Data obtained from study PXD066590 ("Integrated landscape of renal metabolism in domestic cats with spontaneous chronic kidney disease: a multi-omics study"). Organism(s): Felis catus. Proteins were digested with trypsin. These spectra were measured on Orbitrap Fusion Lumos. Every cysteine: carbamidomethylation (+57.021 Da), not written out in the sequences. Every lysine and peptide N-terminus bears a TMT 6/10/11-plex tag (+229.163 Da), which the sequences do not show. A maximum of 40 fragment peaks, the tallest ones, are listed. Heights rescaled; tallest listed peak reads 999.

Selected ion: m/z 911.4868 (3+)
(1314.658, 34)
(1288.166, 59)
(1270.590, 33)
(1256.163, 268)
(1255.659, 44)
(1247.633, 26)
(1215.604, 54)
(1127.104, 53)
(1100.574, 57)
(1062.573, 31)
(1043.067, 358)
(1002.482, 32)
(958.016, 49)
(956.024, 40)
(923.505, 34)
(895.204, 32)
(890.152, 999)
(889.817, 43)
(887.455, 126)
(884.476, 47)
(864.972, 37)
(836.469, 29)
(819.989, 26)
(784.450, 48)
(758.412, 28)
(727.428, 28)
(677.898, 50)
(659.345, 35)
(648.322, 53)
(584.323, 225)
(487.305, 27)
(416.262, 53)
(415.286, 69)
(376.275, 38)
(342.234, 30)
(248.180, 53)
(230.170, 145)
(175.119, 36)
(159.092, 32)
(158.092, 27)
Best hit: GM(+15.99)VN(+0.98)GLWGKVNVDEVGGEALGR (98%)
Elemental formula: C113[13C]8H196N30[15N]2O37S
Share of listed intensity explained: 70%
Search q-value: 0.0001
From protein: Globin A1 (GLNA1, M3WVZ4)
Protein's organism: Felis catus
Assigned peaks:
- y1-NH3, 158.092
- imm. W, 159.092
- y1, 175.119
- cleaved tag, 230.170
- y4, 416.262
- b4-CH4SO, 584.323
- b4, 648.322
- y7, 659.345
- y8, 758.412
- y14^2, 836.469
- y15^2, 864.972
- y9, 887.455
- precursor-CH4SO^3, 890.152
- b13^2, 923.505
- y16^2, 958.016
- y10, 1002.482
- y18^2, 1043.067
- y19^2, 1100.574
- y12, 1215.604
- y13, 1314.658